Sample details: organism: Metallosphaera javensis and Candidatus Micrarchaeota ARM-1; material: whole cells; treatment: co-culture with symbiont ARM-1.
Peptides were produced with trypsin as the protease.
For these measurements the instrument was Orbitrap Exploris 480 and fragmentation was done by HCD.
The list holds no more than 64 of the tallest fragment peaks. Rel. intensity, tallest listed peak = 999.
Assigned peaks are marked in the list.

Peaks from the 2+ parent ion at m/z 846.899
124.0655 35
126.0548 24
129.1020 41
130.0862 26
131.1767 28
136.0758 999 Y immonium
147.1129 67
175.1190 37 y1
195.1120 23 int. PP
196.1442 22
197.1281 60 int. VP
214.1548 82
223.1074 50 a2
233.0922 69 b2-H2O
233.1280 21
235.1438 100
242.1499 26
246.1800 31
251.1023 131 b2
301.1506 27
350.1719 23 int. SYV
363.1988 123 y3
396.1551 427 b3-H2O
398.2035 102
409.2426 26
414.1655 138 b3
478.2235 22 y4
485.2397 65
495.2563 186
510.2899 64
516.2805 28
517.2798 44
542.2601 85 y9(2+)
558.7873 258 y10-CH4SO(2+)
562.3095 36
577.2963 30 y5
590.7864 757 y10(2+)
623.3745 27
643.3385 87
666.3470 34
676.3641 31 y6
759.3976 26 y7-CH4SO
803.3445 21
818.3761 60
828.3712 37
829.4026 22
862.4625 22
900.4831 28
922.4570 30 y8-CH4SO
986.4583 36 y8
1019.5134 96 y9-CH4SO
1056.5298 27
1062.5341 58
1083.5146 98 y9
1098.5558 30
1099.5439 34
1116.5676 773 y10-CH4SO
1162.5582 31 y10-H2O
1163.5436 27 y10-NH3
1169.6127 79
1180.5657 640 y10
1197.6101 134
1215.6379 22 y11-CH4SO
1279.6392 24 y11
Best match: YSYVPPYM(ox)VVDTSR (confident, 99%)
Modifications: oxidation on M8 | Elemental formula: C77H113N17O24S | Bond coverage: 10 of 13 | Precursor neutral mass: 1691.783 Da